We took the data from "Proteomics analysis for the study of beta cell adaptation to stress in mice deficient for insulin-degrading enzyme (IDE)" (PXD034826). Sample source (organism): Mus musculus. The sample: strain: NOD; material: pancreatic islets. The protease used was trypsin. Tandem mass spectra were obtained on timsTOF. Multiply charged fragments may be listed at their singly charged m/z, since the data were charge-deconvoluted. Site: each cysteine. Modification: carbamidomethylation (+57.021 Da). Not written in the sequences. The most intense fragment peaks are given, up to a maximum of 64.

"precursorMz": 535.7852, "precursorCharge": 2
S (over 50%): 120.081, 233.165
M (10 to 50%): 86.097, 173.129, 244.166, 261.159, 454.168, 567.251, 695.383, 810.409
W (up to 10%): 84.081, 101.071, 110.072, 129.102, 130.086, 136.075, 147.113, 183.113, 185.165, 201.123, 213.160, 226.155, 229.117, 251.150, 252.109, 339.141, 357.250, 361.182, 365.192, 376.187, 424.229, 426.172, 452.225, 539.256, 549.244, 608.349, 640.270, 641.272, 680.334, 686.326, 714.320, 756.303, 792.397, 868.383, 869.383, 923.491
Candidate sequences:
1) FLDSGGHLPK (99%)
Modifications: none
Molecular formula: C49H75N13O14
Monoisotopic mass: 1069.5556 Da
Mass error: +0.2 ppm
Matched intensity: 76%
Cleavages seen: 7 of 9
Species: Mus musculus
Residues whose order the peaks leave open: G5-H7
Explained peaks:
mz,ion
147.11,y1
244.17,y2
357.25,y3
608.35,y6
695.38,y7
810.41,y8
923.49,y9
261.16,b2
376.19,b3
714.32,b7
129.10,y1-H2O
130.09,y1-NH3
226.16,y2-H2O
792.40,y8-H2O
233.17,a2
686.33,a7
201.12,int. LD-CO
229.12,int. LD
251.15,int. HL
252.11,int. GGH
339.14,int. SGGH
365.19,int. GGHL
84.08,imm(K-NH3)
86.10,imm(L/I)
110.07,imm(H)
120.08,imm(F)